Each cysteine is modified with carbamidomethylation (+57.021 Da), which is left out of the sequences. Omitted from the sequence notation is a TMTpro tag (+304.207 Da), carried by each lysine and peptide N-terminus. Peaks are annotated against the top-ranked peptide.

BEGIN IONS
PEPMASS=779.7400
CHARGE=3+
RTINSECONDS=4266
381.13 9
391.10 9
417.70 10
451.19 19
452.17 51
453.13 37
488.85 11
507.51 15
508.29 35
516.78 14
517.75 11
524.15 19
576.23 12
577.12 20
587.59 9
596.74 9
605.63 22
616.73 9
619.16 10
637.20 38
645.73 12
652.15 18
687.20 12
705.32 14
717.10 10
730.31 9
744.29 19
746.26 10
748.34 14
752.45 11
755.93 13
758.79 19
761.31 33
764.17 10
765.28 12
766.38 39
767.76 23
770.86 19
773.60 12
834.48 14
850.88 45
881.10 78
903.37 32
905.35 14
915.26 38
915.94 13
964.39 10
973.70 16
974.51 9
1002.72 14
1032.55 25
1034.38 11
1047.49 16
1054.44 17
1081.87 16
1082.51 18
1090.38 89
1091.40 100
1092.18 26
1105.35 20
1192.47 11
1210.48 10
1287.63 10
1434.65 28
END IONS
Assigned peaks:
| m/z | ion |
|---|---|
| 451.19 | y1 |
| 508.29 | y2 |
| 637.20 | y3 |
| 766.38 | y4 |
| 903.37 | y5 |
| 452.17 | y5^2 |
| 1032.55 | y6 |
| 516.78 | y6^2 |
| 616.73 | y8^2 |
| 652.15 | y9^2 |
| 752.45 | y11^2 |
| 881.10 | y13^2 |
| 973.70 | y15^2 |
| 576.23 | b3 |
| 705.32 | b4 |
| 834.48 | b5 |
| 905.35 | b6 |
| 1034.38 | b7 |
| 1192.47 | b9 |
| 596.74 | b9^2 |
| 1434.65 | b11 |
| 850.88 | b13^2 |
| 915.26 | b14^2 |
| 748.34 | y4-H2O |
| 1287.63 | b10-H2O |
Matches:
* SALEEAEASLEHEEGK - 0.99
Calculated monoisotopic mass: 2336.1993 Da
Error: -0.5 ppm
Share of listed intensity explained: 45%
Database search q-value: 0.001
Precursor neutral mass: 2336.198 Da
Peptide ends: one end was not made by the enzyme
Order not shown by the fragments: A2-L3

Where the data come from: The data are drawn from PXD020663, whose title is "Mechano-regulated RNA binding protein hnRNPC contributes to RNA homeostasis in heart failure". Sample species: Homo sapiens. Digestion was done with trypsin. Mass spectrometer: Orbitrap Fusion Lumos. Fragmentation method: CID. The fragment scans are low resolution (about ±0.5 m/z).